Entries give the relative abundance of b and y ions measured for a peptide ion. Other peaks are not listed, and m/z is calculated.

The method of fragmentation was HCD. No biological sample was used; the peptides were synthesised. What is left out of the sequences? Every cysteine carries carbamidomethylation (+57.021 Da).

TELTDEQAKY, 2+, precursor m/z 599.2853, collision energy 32
182.0812(20) <y1>
231.0975(100) <b2>
310.1761(23) <y2>
344.1816(9) <b3>
381.2133(12) <y3>
445.2293(2) <b4>
509.2718(7) <y4>
638.3144(10) <y5>
753.3414(22) <y6>
854.3890(47) <y7>
967.4731(59) <y8>

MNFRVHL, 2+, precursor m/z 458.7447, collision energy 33
132.1019(10) <y1>
246.0907(14) <b2>
269.1608(38) <y2>
336.2030(2) <y5²⁺>
368.2292(6) <y3>
393.2245(12) <y6²⁺>
524.3303(12) <y4>
549.2602(41) <b4>
648.3286(36) <b5>
671.3987(54) <y5>
785.4417(100) <y6>

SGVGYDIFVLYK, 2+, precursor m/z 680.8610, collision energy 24
145.0608(4) <b2>
147.1128(5) <y1>
244.1292(23) <b3>
301.1506(13) <b4>
310.1761(13) <y2>
423.2602(14) <y3>
464.2140(8) <b5>
522.3286(7) <y4>
530.7893(3) <y8²⁺>
579.2409(4) <b6>
608.8342(17) <y10²⁺>
637.3450(2) <y11²⁺>
669.3970(17) <y5>
692.3250(3) <b7>
782.4811(12) <y6>
839.3934(2) <b8>
897.5081(40) <y7>
938.4618(4) <b9>
1051.5459(3) <b10>
1060.5714(26) <y8>
1117.5928(100) <y9>
1214.6093(1) <b11>
1216.6613(3) <y10>

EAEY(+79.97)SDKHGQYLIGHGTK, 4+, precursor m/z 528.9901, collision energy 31
147.1128(19) <y1>
201.0870(14) <b2>
221.6241(20) <y4²⁺>
248.1605(4) <y2>
250.1348(17) <y5²⁺>
305.1819(32) <y3>
306.6768(6) <y6²⁺>
404.2158(6) <y11³⁺>
442.2408(24) <y4>
444.7505(5) <y8²⁺>
446.9141(5) <y12³⁺>
499.2623(100) <y5>
514.2671(19) <y14³⁺>
537.2905(14) <y10²⁺>
595.2770(31) <y15³⁺>
605.8200(6) <y11²⁺>
612.3464(74) <y6>
638.2911(22) <y16³⁺>
656.2825(16) <b17³⁺>
661.9702(11) <y17³⁺>
725.4304(15) <y7>
888.4938(14) <y8>

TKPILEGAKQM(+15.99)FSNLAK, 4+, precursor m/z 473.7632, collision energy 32
147.1128(46) <y1>
218.1499(37) <y2>
230.1499(26) <b2>
277.1891(2) <b5²⁺>
327.2027(3) <b3>
331.2340(14) <y3>
340.1923(3) <y6²⁺>
341.7103(4) <b6²⁺>
356.2133(3) <b10³⁺>
440.2867(59) <b4>
445.2769(13) <y4>
521.2729(2) <b14³⁺>
532.3090(31) <y5>
541.7868(28) <y9²⁺>
553.3708(18) <b5>
577.3054(15) <y10²⁺>
597.6660(3) <y16³⁺>
605.8161(100) <y11²⁺>
670.3373(54) <y12²⁺>
679.3774(25) <y6>
726.8794(15) <y13²⁺>
783.4214(4) <y14²⁺>
826.4128(16) <y7>
873.4664(7) <b16²⁺>
954.4713(17) <y8>
1082.5663(2) <y9>

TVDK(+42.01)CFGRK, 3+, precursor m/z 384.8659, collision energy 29
147.1128(31) <y1>
201.1234(22) <b2>
303.2139(3) <y2>
334.1709(12) <y5²⁺>
360.2354(23) <y3>
419.2236(58) <y6²⁺>
476.7371(100) <y7²⁺>
507.3038(41) <y4>
526.2713(25) <y8²⁺>
667.3344(93) <y5>
837.4399(12) <y6>
952.4669(10) <y7>

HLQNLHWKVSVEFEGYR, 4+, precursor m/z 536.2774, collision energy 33
175.1190(22) <y1>
251.1503(38) <b2>
336.1610(9) <y5²⁺>
338.1823(7) <y2>
372.2010(13) <b6²⁺>
379.2088(6) <b3>
395.2037(100) <y3>
415.2280(2) <b10³⁺>
465.2407(11) <b7²⁺>
491.2650(8) <b12³⁺>
493.2518(20) <b4>
524.2463(90) <y4>
529.2881(16) <b8²⁺>
540.2878(2) <b13³⁺>
578.8223(11) <b9²⁺>
606.3358(28) <b5>
622.3384(14) <b10²⁺>
671.3148(95) <y5>
671.8726(10) <b11²⁺>
700.3539(4) <y11²⁺>
736.3939(15) <b12²⁺>
743.3947(22) <b6>
800.3574(42) <y6>
899.4258(3) <y7>
929.4741(8) <b7>
946.4761(5) <y15²⁺>
986.4578(7) <y8>
1085.5262(5) <y9>

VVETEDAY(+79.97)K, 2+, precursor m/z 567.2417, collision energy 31
147.1128(7) <y1>
199.1441(85) <b2>
328.1867(9) <b3>
390.1425(42) <y2>
403.6520(2) <y6²⁺>
429.2344(1) <b4>
461.1796(36) <y3>
517.7075(4) <y8²⁺>
576.2065(40) <y4>
705.2491(23) <y5>
806.2968(77) <y6>
935.3394(100) <y7>
1034.4078(27) <y8>

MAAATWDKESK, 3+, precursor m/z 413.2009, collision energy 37
147.1128(76) <y1>
203.0849(35) <b2>
234.1448(100) <y2>
274.1220(14) <b3>
363.1874(48) <y3>
396.6980(16) <y6²⁺>
438.2076(11) <b8²⁺>
447.2218(25) <y7²⁺>
482.7404(11) <y8²⁺>
491.2824(76) <y4>
518.2589(3) <y9²⁺>
606.3093(98) <y5>
792.3887(59) <y6>
875.4080(5) <b8>
893.4363(29) <y7>
964.4734(14) <y8>